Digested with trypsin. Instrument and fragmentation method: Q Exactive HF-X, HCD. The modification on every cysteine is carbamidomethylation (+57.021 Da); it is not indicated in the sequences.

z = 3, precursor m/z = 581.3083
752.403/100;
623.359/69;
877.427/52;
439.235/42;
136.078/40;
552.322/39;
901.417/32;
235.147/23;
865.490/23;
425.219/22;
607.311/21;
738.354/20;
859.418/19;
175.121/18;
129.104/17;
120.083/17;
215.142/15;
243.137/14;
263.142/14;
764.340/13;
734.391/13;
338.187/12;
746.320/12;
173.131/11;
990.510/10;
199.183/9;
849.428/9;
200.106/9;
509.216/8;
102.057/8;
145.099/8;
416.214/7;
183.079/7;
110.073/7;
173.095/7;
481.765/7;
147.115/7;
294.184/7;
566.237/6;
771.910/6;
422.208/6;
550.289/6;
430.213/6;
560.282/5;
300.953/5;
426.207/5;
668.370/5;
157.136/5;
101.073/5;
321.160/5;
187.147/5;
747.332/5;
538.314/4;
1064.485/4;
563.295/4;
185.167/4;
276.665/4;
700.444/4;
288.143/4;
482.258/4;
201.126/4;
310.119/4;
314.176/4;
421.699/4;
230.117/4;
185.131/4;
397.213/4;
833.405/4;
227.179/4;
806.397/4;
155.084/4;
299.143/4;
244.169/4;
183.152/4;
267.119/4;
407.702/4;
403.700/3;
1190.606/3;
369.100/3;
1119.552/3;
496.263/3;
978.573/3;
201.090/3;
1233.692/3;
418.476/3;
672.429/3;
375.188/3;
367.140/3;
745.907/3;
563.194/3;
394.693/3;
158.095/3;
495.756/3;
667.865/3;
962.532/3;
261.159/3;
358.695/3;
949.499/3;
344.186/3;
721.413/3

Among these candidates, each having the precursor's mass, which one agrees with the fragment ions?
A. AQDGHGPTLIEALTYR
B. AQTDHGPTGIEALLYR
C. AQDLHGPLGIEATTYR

A - AQDGHGPTLIEALTYR. Compare the matched b and y ions: 20 for A, 4 for B and 5 for C.

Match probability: 99%
Matched peaks: 175.121 (y1 +R) | 338.187 (y2 +Y) | 439.235 (y3 +T) | 552.322 (y4 +L) | 276.665 (y4++) | 623.359 (y5 +A) | 752.403 (y6 +E) | 865.490 (y7 +I) | 978.573 (y8 +L) | 1233.692 (y11 +GPT) | 771.910 (y14++ +DGH) | 200.106 (b2 +AQ) | 509.216 (b5 +DGH) | 566.237 (b6 +G) | 764.340 (b8 +PT) | 877.427 (b9 +L) | 990.510 (b10 +I) | 495.756 (b10++) | 1119.552 (b11 +E) | 560.282 (b11++) | 1190.606 (b12 +A) | 158.095 (y1-NH3) | 321.160 (y2-NH3) | 422.208 (y3-NH3) | 734.391 (y6-H2O) | 183.079 (b2-NH3) | 859.418 (b9-H2O) | 430.213 (b9-H2O++) | 849.428 (a9) | 155.084 (internal GP) | 157.136 (internal AL-CO) | 173.095 (internal EA-CO) | 185.131 (internal AL) | 187.147 (internal TL-CO) | 199.183 (internal LI-CO) | 201.090 (internal EA) | 215.142 (internal TL) | 227.179 (internal LI) | 243.137 (internal IE) | 310.119 (internal DGH) | 314.176 (internal IEA) | 367.140 (internal DGHG) | 101.073 (Imm-Q) | 102.057 (Imm-E) | 110.073 (Imm-H) | 136.078 (Imm-Y) | 496.263 (b10++ isotope)
Likely also present: VYYMGPMFR (2+, m/z 582.28): 263.142 (b2) | 426.207 (b3) | 550.289 (y4) | 607.311 (y5) | 738.354 (y6) | 901.417 (y7) | 1064.485 (y8)